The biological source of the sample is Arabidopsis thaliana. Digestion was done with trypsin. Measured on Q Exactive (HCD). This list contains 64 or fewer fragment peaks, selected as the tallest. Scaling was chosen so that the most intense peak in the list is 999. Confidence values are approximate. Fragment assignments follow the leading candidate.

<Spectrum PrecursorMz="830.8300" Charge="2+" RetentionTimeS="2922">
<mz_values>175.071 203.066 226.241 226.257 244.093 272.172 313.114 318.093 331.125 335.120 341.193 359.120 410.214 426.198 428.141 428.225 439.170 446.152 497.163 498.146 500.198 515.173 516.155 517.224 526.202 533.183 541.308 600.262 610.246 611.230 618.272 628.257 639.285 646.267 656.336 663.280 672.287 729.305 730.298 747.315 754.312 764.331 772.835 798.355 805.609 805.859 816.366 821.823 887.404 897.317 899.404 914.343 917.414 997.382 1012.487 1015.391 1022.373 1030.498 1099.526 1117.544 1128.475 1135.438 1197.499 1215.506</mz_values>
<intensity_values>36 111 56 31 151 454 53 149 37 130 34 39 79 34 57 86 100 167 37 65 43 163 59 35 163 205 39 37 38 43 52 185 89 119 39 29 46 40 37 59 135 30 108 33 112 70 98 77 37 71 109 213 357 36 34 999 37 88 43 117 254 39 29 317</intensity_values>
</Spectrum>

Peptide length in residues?
Peptide length = 14 residues.

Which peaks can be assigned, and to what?
y2+ +PR = 272.17; y3+ +S(ph) = 439.17; y4+ +S = 526.20; y5+ +I = 639.29; y6+ +D = 754.31; y7+ +C(cam) = 914.34; y8+ +T = 1015.39; y9+ +I = 1128.48; y10+ +S = 1215.51; y11++ +Q = 672.29; b2+ +SD = 203.07; b3+ +D = 318.09; b4+ +Q = 446.15; b5+ +S = 533.18; b6+ +I = 646.27; b7+ +T = 747.32; b9+ +C(cam)D = 1022.37; y3-H3PO4+ = 341.19; y4-H3PO4+ = 428.23; y5-H3PO4+ = 541.31; y6-H3PO4+ = 656.34; y7-H3PO4+ = 816.37; y7-NH3+ = 897.32; y8-H3PO4+ = 917.41; y8-H2O+ = 997.38; y9-H3PO4+ = 1030.50; y10-H2O+ = 1197.50; y11-H2O++ = 663.28; b4-H2O+ = 428.14; b5-H2O+ = 515.17; b5-NH3+ = 516.16; b6-H2O+ = 628.26; b7-H2O+ = 729.31; a2+ = 175.07; a6+ = 618.27; parent-H2O++ = 821.82; DQ internal = 244.09; DQS-H2O internal = 313.11; DQS internal = 331.13; DDQ internal = 359.12

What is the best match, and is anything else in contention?
1. SDDQSITC(cam)DISS(ph)PR (almost certain)

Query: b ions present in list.
b2, b3, b4, b5, b6, b7 and b9.

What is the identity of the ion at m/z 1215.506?
You are looking at y10+ at m/z 1215.506, which corresponds to the last 10 residues (SITCDISSPR), charge 1+.